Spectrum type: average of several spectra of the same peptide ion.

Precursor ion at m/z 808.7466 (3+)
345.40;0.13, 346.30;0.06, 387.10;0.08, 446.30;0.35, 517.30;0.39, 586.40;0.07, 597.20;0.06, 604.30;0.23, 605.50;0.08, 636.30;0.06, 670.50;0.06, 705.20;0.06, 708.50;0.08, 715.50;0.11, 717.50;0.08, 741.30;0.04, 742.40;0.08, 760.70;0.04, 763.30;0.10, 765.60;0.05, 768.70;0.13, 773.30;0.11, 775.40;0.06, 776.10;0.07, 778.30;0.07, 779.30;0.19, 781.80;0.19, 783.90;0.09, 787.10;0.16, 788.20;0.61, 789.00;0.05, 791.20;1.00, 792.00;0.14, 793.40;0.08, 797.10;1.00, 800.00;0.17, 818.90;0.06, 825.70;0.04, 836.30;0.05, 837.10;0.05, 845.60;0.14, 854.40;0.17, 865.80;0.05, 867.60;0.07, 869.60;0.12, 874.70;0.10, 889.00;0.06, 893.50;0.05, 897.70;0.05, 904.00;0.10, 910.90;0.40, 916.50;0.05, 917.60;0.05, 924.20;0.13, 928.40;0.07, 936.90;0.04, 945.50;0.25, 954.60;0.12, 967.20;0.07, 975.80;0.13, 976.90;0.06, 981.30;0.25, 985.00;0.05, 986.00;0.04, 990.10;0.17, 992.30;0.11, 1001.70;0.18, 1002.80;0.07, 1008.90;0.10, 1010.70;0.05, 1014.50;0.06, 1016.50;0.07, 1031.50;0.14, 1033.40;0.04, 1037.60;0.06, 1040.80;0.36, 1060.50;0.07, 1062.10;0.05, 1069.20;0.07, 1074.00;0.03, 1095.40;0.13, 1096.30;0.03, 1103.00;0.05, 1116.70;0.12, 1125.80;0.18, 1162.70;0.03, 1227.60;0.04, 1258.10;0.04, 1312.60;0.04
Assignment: TDSTSADNIAGFTILEALSATGLR 99%
Chemical formula: C103H170N28O39 | Theoretical neutral mass: 2423.2180 Da | Share of listed intensity explained: 38% | From protein: tRNA (guanine(26)-N(2))-dimethyltransferase (trm1, Q9P804) | Residues: 114-137
Peak labels:
788.20 y8
910.90 b18^2
517.30 y5
1040.80 b21^2
446.30 y4
945.50 b19-H2O^2
604.30 y6
1001.70 y20-H2O^2
1125.80 b23^2
990.10 b20^2
854.40 b17^2
845.60 b17-H2O^2
1031.50 b21-H2O^2
345.40 y3
954.60 b19^2
1116.70 b23-H2O^2
387.10 b4-H2O
717.50 y7
967.20 y19^2
586.40 y6-H2O
818.90 b16^2
1010.70 y20^2
1033.40 b11

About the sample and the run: Taxonomy: Schizosaccharomyces pombe. The fragments were produced by CID. Fragment tolerance: 0.5 m/z.